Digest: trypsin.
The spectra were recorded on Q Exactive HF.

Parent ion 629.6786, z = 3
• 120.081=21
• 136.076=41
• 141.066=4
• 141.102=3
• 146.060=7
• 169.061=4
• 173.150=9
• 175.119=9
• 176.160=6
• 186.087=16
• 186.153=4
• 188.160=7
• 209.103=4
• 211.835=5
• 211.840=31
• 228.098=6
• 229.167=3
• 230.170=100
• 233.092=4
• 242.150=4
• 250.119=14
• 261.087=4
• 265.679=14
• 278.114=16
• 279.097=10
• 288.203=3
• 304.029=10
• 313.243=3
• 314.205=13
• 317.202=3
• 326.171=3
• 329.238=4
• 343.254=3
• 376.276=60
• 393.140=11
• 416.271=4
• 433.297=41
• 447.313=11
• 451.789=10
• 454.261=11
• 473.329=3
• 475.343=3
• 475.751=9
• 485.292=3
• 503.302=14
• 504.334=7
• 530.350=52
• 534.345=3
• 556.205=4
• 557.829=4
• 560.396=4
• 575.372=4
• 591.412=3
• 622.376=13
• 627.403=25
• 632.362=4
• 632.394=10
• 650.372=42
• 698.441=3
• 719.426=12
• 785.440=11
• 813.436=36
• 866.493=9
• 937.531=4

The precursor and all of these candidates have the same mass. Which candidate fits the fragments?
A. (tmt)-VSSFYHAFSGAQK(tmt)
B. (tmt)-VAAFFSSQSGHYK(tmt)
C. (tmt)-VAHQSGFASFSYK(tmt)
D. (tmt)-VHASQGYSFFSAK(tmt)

Option A, (tmt)-VSSFYHAFSGAQK(tmt).

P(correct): 99%
Ion assignments: F immonium (120.081); Y immonium (136.076); cleaved tag (230.170); b1 (329.238); y1 (376.276); b2 (416.271); b6^2 (475.751); b3-H2O (485.292); b3 (503.302); y2 (504.334); y3 (575.372); a4 (622.376); b4-H2O (632.362); y4 (632.394); b4 (650.372); y5 (719.426); a5 (785.440); b5 (813.436); y6 (866.493); y7 (937.531)